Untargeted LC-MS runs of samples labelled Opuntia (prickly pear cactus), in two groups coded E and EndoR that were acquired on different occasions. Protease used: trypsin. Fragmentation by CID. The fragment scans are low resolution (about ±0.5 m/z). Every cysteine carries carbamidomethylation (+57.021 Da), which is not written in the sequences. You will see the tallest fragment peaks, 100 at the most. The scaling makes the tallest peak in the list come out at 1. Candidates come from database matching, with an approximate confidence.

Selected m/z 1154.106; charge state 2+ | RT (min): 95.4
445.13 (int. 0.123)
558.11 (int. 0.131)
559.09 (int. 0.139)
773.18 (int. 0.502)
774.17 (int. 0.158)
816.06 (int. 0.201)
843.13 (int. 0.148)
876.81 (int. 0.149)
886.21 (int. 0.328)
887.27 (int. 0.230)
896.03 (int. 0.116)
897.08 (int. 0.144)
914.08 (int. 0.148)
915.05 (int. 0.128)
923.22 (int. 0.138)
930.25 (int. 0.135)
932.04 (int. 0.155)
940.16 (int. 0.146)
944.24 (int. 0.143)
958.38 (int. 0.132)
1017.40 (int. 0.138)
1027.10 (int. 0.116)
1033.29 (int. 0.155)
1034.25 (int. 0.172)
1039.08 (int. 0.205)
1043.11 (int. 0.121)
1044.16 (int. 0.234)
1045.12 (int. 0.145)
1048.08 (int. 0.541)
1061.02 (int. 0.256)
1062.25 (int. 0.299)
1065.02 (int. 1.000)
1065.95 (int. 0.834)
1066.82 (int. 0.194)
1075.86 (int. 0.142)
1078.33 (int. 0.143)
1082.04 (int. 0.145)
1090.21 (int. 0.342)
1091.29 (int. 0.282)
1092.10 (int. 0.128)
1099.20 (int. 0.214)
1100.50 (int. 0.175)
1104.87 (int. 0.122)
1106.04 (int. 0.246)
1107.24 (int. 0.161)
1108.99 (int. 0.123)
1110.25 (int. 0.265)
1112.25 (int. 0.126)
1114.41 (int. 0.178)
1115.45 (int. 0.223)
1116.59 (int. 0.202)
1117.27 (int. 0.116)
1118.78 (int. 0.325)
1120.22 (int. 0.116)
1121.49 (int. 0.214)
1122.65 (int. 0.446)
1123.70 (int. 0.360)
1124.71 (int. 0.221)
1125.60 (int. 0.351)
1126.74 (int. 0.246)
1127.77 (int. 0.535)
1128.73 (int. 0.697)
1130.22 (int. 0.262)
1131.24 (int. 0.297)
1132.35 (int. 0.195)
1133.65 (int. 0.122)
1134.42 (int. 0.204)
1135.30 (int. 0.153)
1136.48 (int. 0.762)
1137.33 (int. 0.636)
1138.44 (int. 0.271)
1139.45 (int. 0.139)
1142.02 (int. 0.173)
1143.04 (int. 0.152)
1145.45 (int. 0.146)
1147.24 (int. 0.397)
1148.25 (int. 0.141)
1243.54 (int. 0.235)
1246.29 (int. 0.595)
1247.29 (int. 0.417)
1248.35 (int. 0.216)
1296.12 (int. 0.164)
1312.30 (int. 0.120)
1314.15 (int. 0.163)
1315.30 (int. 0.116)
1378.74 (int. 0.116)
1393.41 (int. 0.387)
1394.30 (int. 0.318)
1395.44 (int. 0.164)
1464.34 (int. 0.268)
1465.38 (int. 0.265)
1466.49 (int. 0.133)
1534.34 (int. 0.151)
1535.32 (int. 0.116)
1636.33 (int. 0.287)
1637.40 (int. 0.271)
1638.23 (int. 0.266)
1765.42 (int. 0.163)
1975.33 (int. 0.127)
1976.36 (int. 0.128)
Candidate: LVDTNGAGDAFVGGFLSQLLQGK
ID confidence: 0.99
Modified residues: none | Explained intensity: 30% | Bond coverage: 11 of 22 | Precursor neutral mass: 2306.197 Da
Assignments: y12 1246.29 | y21^2 1048.08 | y7 773.18 | y12+i 1247.29 | y11 1147.24 | y13 1393.41 | y10 1090.21 | y8 886.21 | y13+i 1394.30 | y10+i 1091.29 | y14 1464.34 | y14+i 1465.38 | b11 1061.02 | b11-NH3 1044.16 | y8+i 887.27 | y7+i 774.17 | y9 1033.29 | b16 1534.34 | b9 843.13 | b10 914.08 | b11-NH3+i 1045.12 | b10-NH3 897.08 | y11+i 1148.25 | y5 558.11 | y4 445.13 | b11-H2O 1043.11 | b10-H2O 896.03 | b16+i 1535.32